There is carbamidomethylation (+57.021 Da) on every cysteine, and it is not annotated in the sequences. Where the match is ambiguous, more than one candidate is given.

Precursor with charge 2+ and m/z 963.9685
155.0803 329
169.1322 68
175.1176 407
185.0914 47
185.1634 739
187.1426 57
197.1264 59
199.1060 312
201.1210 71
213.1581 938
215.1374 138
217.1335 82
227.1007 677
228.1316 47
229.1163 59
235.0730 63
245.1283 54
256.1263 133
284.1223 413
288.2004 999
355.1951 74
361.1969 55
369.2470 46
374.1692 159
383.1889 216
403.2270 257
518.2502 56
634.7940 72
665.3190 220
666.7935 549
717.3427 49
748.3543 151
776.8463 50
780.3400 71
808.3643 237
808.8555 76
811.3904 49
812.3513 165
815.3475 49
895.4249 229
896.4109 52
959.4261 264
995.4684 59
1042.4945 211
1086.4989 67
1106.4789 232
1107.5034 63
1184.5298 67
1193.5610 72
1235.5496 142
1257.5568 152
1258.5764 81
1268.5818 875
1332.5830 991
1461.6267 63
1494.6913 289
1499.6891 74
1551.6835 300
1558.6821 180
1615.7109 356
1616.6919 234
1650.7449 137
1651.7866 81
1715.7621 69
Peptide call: VLVGPEPEFFM[Oxidation]FDDIR [99%]
Monoisotopic mass: 1925.9233 Da
Mass error: -0.5 ppm
Matched intensity: 78%
Peak assignments: 155.0803: int(GP) | 175.1176: y1 | 185.1634: a2 | 199.1060: int(PE-CO) | 201.1210: int(DI-CO) | 213.1581: b2 | 227.1007: int(PE) | 229.1163: int(DI) | 284.1223: int(GPE) | 288.2004: y2 | 369.2470: b4 | 374.1692: int(PEF) | 383.1889: int(VGPE) | 403.2270: y3 | 518.2502: y4 | 634.7940: y10-CH4SO++ | 665.3190: y5 | 666.7935: y10++ | 748.3543: y6-CH4SO | 808.3643: y13++ | 812.3513: y6 | 895.4249: y7-CH4SO | 959.4261: y7 | 1042.4945: y8-CH4SO | 1106.4789: y8 | 1235.5496: y9 | 1268.5818: y10-CH4SO | 1332.5830: y10 | 1461.6267: y11 | 1558.6821: y12 | 1615.7109: y13

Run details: The digesting enzyme was trypsin. These spectra were measured on Q Exactive.